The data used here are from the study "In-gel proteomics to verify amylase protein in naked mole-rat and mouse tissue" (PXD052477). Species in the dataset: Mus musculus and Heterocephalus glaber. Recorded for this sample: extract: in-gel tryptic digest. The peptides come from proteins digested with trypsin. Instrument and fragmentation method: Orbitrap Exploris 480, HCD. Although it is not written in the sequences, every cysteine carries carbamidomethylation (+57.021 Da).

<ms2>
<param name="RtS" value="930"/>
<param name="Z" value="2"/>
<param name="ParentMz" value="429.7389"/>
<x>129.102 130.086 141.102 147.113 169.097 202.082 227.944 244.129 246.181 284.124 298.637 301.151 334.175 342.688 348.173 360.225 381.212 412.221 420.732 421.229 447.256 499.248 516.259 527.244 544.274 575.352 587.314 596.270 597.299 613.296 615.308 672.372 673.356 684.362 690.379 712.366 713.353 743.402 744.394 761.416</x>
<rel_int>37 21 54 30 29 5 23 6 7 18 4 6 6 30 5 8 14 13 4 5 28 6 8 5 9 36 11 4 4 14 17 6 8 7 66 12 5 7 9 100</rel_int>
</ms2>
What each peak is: 129.102 [y1-18]; 130.086 [y1-17]; 141.102 [a2]; 147.113 [y1]; 169.097 [b2]; 202.082 [internal SN]; 244.129 [internal DK]; 246.181 [y2]; 284.124 [b3]; 298.637 [b6-17^2]; 301.151 [internal SNV]; 348.173 [b7-17^2]; 360.225 [y3]; 381.212 [y7^2]; 412.221 [b4]; 420.732 [p-18^2]; 421.229 [p-17^2]; 447.256 [y4]; 499.248 [b5]; 575.352 [y5]; 596.270 [b6-17]; 613.296 [b6]; 672.372 [y6-18]; 673.356 [y6-17]; 690.379 [y6]; 712.366 [b7]; 743.402 [y7-18]; 744.394 [y7-17]; 761.416 [y7]
Top candidate: PADKSNVK, almost certain, 99%
Elemental formula: C36H63N11O13; Monoisotopic mass: 857.4607 Da; Precursor error: +3.0 ppm; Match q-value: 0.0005; Source protein: Hemoglobin subunit alpha (LOC101704581, G5BXY1); Protein positions: 5-12; Organism: Heterocephalus glaber